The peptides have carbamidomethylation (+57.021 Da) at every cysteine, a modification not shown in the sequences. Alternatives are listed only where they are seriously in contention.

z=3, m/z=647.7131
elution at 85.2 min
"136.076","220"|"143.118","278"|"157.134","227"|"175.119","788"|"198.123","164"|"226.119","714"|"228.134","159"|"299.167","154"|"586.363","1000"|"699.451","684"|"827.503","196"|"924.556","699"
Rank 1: LKGQLASFTAPQLGGLAIR
Reliability: 0.90
PTMs: none
Chemical formula: C88H149N25O24
Theoretical neutral mass: 1940.1207 Da
Error: -1.7 ppm
Matched intensity: 86%
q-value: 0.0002
Neutral mass: 1940.117 Da
Order not fixed by the main ion series: L1-A10, G14-I18
Peak identities: 175.119 (y1); 198.123 (int PQ-CO); 226.119 (int PQ); 228.134 (int LGG); 299.167 (int GQL); 586.363 (y6); 699.451 (y7); 827.503 (y8); 924.556 (y9)

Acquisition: The sample under study is from Microbacterium sp. LEw-1055. Sample conditions: strain: Viu22. Enzyme: trypsin. Analysis was carried out on Q Exactive HF.